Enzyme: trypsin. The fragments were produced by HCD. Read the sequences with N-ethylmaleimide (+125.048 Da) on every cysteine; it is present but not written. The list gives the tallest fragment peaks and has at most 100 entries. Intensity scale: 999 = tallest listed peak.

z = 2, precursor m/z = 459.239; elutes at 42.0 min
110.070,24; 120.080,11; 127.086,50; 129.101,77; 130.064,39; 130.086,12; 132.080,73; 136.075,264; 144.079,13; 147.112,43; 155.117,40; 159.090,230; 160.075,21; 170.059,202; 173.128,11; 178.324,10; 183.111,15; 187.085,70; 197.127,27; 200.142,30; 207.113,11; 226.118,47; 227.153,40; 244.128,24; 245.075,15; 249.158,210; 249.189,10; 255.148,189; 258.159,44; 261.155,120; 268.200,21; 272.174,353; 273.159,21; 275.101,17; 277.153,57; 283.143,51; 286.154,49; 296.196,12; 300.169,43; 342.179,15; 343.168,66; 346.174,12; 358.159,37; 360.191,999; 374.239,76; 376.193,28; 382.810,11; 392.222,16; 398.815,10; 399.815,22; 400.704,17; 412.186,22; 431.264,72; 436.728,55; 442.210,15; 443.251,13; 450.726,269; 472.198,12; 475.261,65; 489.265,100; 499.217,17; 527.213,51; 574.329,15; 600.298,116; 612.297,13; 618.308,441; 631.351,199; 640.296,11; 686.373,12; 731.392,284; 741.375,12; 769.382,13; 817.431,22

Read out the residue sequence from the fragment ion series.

The precursor ion at m/z 459.239 carries charge 2+, so its neutral mass is 916.463 Da.

The y series goes from the C-terminus, and its starting value is water plus a proton (19.018):
y1 147.112: +128.094 = K
y2 261.155: +114.043 = N
y3 374.239: +113.084 = L/I
y4 489.265: +115.026 = D
y5 618.308: +129.043 = E
y6 731.392: +113.084 = L/I
Last y ion to whole peptide (MH+): 186.08 = W

Answer: the peptide is WIEDINK, with calculated mass 916.465 Da. Caveat: nothing in these steps tells L from I.

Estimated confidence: confident, 99%
Explained peaks: {"147.112": "y1", "261.155": "y2", "374.239": "y3", "489.265": "y4", "618.308": "y5", "731.392": "y6", "300.169": "b2", "129.101": "y1-H2O", "130.086": "y1-NH3", "244.128": "y2-NH3", "600.298": "y5-H2O", "272.174": "a2", "450.726": "precursor-NH3 2+", "358.159": "int. IED", "159.090": "Imm-W"}
Probably co-isolated: VWGVVGSGR (2+, m/z 458.75): b2 286.154, y4 376.193, y5 475.261, y6 574.329, y7 631.351, y8 817.431